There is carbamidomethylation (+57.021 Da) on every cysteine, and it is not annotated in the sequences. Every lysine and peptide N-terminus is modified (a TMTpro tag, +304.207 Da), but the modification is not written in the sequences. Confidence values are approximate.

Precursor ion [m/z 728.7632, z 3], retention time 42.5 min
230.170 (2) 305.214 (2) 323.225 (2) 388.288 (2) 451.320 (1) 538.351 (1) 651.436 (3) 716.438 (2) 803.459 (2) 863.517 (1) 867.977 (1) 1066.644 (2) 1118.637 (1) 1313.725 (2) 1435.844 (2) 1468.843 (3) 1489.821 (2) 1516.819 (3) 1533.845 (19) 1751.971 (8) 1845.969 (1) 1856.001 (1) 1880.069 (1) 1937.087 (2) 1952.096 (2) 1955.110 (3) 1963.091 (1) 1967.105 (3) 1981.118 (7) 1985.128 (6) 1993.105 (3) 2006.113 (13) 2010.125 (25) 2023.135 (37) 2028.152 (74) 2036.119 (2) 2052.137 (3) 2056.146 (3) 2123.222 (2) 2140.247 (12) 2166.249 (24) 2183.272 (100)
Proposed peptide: GPTRPPRPGTPDLSK
Conf.: probable
Mods: only the fixed ones
Error: +0.3 ppm
Bond coverage: 6 of 14
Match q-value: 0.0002
Source protein: WD repeat-containing protein 7 (Wdr7, Q9ERH3)
Residues: 917-931
Taxon: Rattus norvegicus
Measured neutral mass: 2183.268 Da
Annotation:
1533.845 b12
651.436 y3
1468.843 y11
1516.819 b12-NH3
716.438 b4
1066.644 b7
305.214 cleaved tag
451.320 y1
863.517 y5
1118.637 y8
538.351 y2

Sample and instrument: This sample is of Rattus norvegicus origin. The sample: material: hippocampus; time: young adult (8 weeks old at start); tmt mix: ethanol gavage and water gavage rats; fraction: 8. The proteins had been digested by trypsin. Spectrometer: Q Exactive HF.